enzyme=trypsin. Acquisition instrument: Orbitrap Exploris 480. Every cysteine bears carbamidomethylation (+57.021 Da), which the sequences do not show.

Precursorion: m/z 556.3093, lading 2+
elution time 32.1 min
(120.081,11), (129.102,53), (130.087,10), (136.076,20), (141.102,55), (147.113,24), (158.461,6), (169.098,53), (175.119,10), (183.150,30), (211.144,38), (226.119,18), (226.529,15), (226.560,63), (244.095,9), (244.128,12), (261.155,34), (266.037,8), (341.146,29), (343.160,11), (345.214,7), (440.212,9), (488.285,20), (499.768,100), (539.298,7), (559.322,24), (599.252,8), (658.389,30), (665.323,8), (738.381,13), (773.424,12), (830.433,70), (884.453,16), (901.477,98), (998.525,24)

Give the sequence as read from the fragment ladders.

Precursor neutral mass is 1110.604 Da (m/z 556.3093, charge state 2+).

y ladder as read from the C-terminus, with water plus a proton (19.018) as the base:
y1 147.113: +128.095 = K
y2 261.155: +114.042 = N
y4 488.285: +227.130 = maybe A + R, or L/I + N, or Q + V; order not shown
y5 559.322: +71.037 = A
y6 658.389: +99.067 = V
y7 773.424: +115.035 = D
y8 830.433: +57.009 = G
y9 901.477: +71.044 = A
y10 998.525: +97.048 = P
What is left from the last y ion to MH+: 113.09 = L/I

b fragments, read from the N-terminus, starting with one proton (1.007):
b2 211.144: +210.137 = maybe L/I + P; order not shown
b(n) 738.381: +527.237 = residues not identified by this step
Whole peptide (MH+, less water) minus the last b ion: 355.22 = residues not identified by this step

From b 738.381, y 488.285 and the neutral mass: 114.05 = N
From b 738.381, y 261.155 and the neutral mass: 113.08 = L/I

It matches LPAGDVANLNK, which is 1110.603 Da by calculation. The ladders do not distinguish L from I.

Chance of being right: 99%
Ion assignments: 147.113 = y1; 261.155 = y2; 488.285 = y4; 559.322 = y5; 658.389 = y6; 773.424 = y7; 830.433 = y8; 901.477 = y9; 998.525 = y10; 499.768 = y10++; 211.144 = b2; 738.381 = b8; 129.102 = y1-H2O; 130.087 = y1-NH3; 244.128 = y2-NH3; 884.453 = y9-NH3; 183.150 = a2; 141.102 = internal PA-CO; 169.098 = internal PA; 226.119 = internal PAG; 244.095 = internal AGD; 341.146 = internal PAGD; 343.160 = internal AGDV; 440.212 = internal PAGDV